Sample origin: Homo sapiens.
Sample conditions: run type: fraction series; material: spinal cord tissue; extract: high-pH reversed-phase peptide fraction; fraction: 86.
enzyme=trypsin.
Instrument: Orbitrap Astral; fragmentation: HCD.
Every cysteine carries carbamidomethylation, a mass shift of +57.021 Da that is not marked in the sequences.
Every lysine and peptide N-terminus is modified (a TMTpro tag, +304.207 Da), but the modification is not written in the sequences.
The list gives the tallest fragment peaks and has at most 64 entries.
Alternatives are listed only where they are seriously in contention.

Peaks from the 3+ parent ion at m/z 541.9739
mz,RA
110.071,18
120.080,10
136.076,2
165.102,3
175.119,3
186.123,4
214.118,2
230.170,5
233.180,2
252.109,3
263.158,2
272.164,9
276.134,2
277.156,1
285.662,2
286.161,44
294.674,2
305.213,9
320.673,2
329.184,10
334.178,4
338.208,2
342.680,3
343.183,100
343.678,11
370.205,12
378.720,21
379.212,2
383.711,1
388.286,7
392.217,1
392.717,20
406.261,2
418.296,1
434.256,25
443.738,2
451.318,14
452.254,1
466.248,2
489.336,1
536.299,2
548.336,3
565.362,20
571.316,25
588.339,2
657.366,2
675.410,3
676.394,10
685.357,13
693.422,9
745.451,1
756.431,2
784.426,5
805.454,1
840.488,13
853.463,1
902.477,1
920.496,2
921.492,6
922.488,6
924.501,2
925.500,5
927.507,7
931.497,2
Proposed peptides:
1. EHNVFQNK 99%
Modifications: only the fixed ones; Chemical formula: C60[13C]14H116N16[15N]4O20; Calculated monoisotopic mass: 1622.9026 Da; Precursor mass error: -1.7 ppm; Backbone bonds with an ion: 7 of 7; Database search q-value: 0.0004; Protein's organism: Homo sapiens; Precursor neutral mass: 1622.900 Da; Stretches of unproven order: none
Ions assigned: 343.183 is b3^2, 286.161 is b2^2, 434.256 is b1, 571.316 is b2, 392.717 is b4^2, 565.362 is y2, 110.071 is Imm-H, 451.318 is y1, 840.488 is y4, 685.357 is b3, 676.394 is y3-17, 120.080 is Imm-F, 305.213 is whole tag, 693.422 is y3, 784.426 is b4, 186.123 is int(NV-28), 334.178 is b3-18^2, 548.336 is y2-17, 675.410 is y3-18, 252.109 is int(HN), 406.261 is a1, 756.431 is a4, 214.118 is int(NV), 276.134 is int(FQ), 657.366 is a3, 931.497 is b5, 466.248 is b5^2, 536.299 is p-17^3, 383.711 is b4-18^2, 277.156 is b2-18^2